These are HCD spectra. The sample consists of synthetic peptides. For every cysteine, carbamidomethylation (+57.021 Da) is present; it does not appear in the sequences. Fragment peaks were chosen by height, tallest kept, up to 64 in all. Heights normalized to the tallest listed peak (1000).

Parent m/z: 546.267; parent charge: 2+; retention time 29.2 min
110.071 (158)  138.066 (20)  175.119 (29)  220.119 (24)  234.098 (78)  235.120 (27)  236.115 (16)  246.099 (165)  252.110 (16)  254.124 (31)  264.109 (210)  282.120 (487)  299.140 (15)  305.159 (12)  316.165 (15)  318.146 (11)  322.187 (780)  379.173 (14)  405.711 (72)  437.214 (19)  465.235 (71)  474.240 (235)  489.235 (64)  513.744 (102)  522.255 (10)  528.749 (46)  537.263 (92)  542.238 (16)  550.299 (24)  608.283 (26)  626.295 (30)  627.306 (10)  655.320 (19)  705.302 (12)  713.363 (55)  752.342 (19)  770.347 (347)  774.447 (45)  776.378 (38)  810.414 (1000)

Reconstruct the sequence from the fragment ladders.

The precursor sits at m/z 546.267 with charge 2+, so the neutral mass is 1090.519 Da.

y ladder from the C-terminus, baseline water + proton = 19.018:
y1 175.119: +156.101 = R
y2 322.187: +147.068 = F
y3 437.214: +115.027 = D
y4 550.299: +113.085 = L/I
y5 713.363: +163.064 = Y
y6 810.414: +97.051 = P
Step from the last y ion to MH+: 281.11 = a stretch that the mass alone does not identify

For the b series, read from the N-terminus and start from a proton (1.007):
b? 282.120: +281.113 = a stretch that the mass alone does not identify
b? 379.173: +97.053 = P
b? 542.238: +163.065 = Y
b? 655.320: +113.082 = L/I
b? 770.347: +115.027 = D
MH+ - H2O - last b ion: 303.17 = possibly F + R (order not shown)

Together the steps give [gap 281.113]PYLDFR, with each open stretch written as its mass. Read L as L or I.

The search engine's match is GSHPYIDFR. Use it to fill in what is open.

Gap 281.113 -> GSH (281.112)
Its calculated mass is 1090.520 Da, and the precursor gives 1090.519.

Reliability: 99%
Fragment ions: y1 = 175.119, y2 = 322.187, y3 = 437.214, y4 = 550.299, y5 = 713.363, y6 = 810.414, y6++ = 405.711, y7++ = 474.240, b3 = 282.120, b4 = 379.173, b5 = 542.238, b6 = 655.320, b7 = 770.347, y2-NH3 = 305.159, y7-H2O++ = 465.235, b3-H2O = 264.109, b7-H2O = 752.342, a3 = 254.124, prec-H2O++ = 537.263, int HP = 235.120, int PYID = 489.235, immonium H = 110.071